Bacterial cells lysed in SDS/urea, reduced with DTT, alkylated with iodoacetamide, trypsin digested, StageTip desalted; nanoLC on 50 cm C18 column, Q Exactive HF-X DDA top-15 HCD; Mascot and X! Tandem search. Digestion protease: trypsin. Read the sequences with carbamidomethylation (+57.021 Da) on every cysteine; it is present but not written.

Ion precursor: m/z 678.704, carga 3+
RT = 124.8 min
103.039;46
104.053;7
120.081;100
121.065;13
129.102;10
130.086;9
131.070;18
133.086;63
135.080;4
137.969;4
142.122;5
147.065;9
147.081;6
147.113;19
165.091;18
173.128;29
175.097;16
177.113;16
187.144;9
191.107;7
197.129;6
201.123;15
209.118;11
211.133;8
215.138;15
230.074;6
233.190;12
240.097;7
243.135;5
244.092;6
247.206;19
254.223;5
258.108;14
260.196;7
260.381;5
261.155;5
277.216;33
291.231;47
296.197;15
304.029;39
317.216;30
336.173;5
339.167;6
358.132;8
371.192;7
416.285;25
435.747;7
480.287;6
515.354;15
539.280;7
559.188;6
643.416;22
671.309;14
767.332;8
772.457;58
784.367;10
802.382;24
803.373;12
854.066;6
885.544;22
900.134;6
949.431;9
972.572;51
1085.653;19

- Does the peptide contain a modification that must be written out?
  No reportable modification.

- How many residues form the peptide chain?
  It contains 18 residues.

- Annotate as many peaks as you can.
  147.113 y1 +K; 260.196 y2 +I; 317.216 y3 +G; 416.285 y4 +V; 515.354 y5 +V; 643.416 y6 +Q; 772.457 y7 +E; 885.544 y8 +I; 972.572 y9 +S; 1085.653 y10 +L; 215.138 b2 +IT; 802.382 b7; 949.431 b8 +F; 129.102 y1-18; 130.086 y1-17; 197.129 b2-18; 296.197 b3-18; 539.280 b5-18; 784.367 b7-18; 187.144 a2; 173.128 int TV-28; 201.123 int TV; 240.097 int EQ-18; 243.135 int IE; 244.092 int QD; 258.108 int EQ; 358.132 int QDN; 371.192 int IEQ; 104.053 Imm-M; 120.081 Imm-F

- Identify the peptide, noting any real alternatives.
  ITVQDNMFLSIEQVVGIK
Estimated confidence: 0.99

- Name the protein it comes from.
  Flagellar M-ring protein (fliF, A0AAI8ML49), residues 180 to 197.

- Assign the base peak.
  The identity of the m/z 120.081 peak is Imm-F: the immonium ion of phenylalanine.